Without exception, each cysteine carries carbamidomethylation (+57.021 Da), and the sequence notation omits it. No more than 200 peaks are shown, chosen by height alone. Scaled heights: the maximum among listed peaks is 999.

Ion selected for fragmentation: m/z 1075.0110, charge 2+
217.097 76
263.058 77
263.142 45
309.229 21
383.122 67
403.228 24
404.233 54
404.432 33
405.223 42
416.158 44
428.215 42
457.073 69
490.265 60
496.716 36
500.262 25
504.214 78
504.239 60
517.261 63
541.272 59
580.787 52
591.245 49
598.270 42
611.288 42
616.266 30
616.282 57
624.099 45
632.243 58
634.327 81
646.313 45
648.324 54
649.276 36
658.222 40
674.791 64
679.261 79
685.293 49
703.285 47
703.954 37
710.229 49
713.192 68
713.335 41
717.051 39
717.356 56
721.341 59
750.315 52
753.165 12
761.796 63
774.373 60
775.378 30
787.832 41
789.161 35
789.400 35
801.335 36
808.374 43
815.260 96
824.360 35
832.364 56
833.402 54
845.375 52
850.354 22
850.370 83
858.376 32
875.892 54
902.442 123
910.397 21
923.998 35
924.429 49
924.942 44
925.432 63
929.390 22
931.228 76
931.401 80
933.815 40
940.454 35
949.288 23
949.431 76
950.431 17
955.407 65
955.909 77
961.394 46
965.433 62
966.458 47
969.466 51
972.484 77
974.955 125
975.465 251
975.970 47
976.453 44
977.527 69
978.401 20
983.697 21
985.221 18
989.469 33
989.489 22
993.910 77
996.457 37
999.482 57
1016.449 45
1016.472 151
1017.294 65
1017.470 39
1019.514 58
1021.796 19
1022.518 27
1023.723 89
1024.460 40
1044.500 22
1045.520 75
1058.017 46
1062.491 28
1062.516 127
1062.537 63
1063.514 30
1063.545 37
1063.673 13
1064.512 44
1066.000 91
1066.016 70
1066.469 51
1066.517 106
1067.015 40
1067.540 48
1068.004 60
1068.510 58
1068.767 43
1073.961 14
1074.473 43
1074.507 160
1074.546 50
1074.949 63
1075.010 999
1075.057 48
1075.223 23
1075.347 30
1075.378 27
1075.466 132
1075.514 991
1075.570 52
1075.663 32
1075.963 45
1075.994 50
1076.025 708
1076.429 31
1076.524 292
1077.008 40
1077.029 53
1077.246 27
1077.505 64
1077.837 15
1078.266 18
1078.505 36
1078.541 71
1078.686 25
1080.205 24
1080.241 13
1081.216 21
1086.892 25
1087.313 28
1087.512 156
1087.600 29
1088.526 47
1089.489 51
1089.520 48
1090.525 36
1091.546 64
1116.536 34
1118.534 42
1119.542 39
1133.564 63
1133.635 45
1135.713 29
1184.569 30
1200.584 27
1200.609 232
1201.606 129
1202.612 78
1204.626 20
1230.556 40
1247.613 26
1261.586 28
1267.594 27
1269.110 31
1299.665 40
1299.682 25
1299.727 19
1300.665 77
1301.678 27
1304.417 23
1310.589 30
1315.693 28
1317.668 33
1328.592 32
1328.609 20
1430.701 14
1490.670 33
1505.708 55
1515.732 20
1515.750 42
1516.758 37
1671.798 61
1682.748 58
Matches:
#1 TVTGSGMSEVIANQGAENVER (very high)
Modified residues: none | Chemical formula: C86H145N27O35S | Intensity explained: 26% | Backbone bonds with an ion: 12 of 20 | Order not shown by the fragments: T1-V2, G4-M7, S8-E9, E17-N18, V19-R21
Annotation: y3 at 403.228; y5 at 646.313; y6 at 717.356; y7 at 774.373; y8 at 902.442; y9 at 1016.472; y10 at 1087.512; y11 at 1200.609; y12 at 1299.665; y14 at 1515.750; y18^2+ at 924.429; y19^2+ at 974.955; b9 at 850.370; b10 at 949.431; b11 at 1062.516; b12 at 1133.564; b13 at 1247.613; y19-NH3^2+ at 966.458; b5-H2O at 428.215; b7-H2O at 616.282; b9-H2O at 832.364; b10-H2O at 931.401; b11-H2O at 1044.500; b13-NH3 at 1230.556; precursor-H2O^2+ at 1066.016; precursor-NH3^2+ at 1066.517; precursor^2+ at 1075.010; y7 isotope at 775.378; b10 isotope at 950.431; y9 isotope at 1017.470; b11 isotope at 1063.514; precursor-NH3^2+ isotope at 1067.015; y11 isotope at 1201.606; y11 2nd isotope at 1202.612; y14 isotope at 1516.758

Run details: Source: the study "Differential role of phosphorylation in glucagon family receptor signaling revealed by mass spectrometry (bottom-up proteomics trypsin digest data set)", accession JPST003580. Derived from Homo sapiens. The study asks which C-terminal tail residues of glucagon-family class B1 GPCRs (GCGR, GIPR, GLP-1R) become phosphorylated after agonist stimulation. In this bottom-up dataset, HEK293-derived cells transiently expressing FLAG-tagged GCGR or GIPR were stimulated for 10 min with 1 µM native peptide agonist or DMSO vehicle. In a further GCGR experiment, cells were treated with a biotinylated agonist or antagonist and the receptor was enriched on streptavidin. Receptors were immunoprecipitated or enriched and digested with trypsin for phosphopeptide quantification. Enzymatic digestion was performed using trypsin.